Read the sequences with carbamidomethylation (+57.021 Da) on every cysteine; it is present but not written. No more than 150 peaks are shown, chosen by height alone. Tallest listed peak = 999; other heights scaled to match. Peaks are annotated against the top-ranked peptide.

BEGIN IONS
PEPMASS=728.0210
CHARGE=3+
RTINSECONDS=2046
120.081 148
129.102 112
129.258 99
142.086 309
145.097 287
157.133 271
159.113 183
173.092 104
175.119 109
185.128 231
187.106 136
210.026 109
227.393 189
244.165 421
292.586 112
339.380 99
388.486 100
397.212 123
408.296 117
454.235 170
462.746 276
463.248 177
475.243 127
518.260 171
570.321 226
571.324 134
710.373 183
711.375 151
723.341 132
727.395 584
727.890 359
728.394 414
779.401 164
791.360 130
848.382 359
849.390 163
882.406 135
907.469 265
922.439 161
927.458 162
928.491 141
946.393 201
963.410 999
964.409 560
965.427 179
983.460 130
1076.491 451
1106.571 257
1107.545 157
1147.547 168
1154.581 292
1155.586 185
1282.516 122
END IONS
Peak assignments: 175.119 y1+ +R, 475.243 y4+ +GWG, 791.360 y7+ +GQM, 848.382 y8+ +G, 963.410 y9+ +N(+0.98), 1076.491 y10+ +L, 185.128 b2+ +LA, 779.401 b8+, 907.469 b9+ +Q, 454.235 b9++, 518.260 b10++ +Q, 157.133 a2+, 849.390 y8+ isotope, 964.409 y9+ isotope
Peptide: LAIAHSADQQALN(+0.98)GGQMGWGR
Reliability: very strong
Other contenders: nothing close
PTMs: deamidation on N13
Molecular formula: C92H144N30O30S
Calculated mass: 2181.0385 Da
Backbone bonds with an ion: 10 of 20
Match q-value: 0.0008
From protein: Chaperone SurA (surA, P0ABZ8)
Precursor neutral mass: 2181.041 Da

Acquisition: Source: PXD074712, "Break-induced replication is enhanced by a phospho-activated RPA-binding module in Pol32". The study's record names Escherichia coli and Saccharomyces cerevisiae. Conditions of this sample: material: recombinant Trx-Pol32 RBM (aa 248-264) fusion protein expressed in E. coli; treatment: in vitro kinase reaction with TAP-tagged Cdc7. For digestion, trypsin was used. Which instrument and fragmentation? Orbitrap Exploris 480 and HCD.